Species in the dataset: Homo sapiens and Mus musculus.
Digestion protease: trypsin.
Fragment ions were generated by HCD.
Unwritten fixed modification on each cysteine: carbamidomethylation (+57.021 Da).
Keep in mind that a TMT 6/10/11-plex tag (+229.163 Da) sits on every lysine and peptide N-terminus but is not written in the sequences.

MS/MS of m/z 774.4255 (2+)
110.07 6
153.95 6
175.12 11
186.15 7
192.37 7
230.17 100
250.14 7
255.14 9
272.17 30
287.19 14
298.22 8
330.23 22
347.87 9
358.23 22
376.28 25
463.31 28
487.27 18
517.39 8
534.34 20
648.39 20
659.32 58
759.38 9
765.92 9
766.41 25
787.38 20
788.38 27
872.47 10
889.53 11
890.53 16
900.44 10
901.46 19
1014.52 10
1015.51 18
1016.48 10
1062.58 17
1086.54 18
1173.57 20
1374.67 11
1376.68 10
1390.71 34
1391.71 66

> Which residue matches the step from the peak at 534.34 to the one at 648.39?
The spacing comes out at 114.05. That corresponds to asparagine (N), residue mass 114.04.

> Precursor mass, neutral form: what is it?
Using (m/z − 1.00728) × 2, the mass is 1546.836 Da.

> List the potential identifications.
1. GAEGDQINASK [99%]

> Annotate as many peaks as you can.
230.17 (whole tag), 659.32 (b5), 463.31 (y2), 376.28 (y1), 330.23 (a2), 358.23 (b2), 648.39 (y4), 534.34 (y3), 787.38 (b6), 487.27 (b3), 287.19 (b1), 889.53 (y6), 765.92 (precursor-NH3++), 759.38 (a6)

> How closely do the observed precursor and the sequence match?
theoretical_mz=774.4251; error=+0.5 ppm.

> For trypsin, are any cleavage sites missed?
No.